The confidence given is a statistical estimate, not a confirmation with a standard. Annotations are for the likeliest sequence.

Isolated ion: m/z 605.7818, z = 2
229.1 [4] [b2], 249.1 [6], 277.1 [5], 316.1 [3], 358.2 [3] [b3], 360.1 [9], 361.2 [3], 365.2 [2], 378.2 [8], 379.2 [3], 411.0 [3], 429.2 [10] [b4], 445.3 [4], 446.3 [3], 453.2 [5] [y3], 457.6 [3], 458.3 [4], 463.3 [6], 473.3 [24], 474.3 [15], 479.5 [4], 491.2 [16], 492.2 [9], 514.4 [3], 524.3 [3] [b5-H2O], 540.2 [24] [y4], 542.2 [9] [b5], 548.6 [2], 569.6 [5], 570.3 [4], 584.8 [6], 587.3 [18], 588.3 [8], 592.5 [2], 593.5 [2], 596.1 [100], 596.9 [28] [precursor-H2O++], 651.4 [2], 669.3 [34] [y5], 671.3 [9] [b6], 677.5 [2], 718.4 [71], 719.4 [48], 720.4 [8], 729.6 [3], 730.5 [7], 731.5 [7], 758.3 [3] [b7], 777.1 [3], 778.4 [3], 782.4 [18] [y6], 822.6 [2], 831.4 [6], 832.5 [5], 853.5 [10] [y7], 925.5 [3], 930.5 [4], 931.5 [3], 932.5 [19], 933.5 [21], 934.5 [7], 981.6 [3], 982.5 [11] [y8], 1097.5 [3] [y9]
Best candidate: IDEALESYDR
P(correct): 0.99
Precursor error: -1.9 ppm; Share of listed intensity explained: 25%; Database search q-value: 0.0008; Observed mass: 1209.549 Da

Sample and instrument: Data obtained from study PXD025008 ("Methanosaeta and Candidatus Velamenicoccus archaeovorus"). Sample conditions: run type: fraction series; organism: Methanosaeta and Candidatus Velamenicoccus archaeovorus (enrichment culture); material: cells; medium: methanogenic medium with limonene as carbon source; fraction: gel slice 10. Enzymatic digestion was performed using trypsin. The measurements used LTQ Orbitrap Velos as the mass spectrometer and CID for fragmentation. Fragment m/z values are accurate only to about 0.5.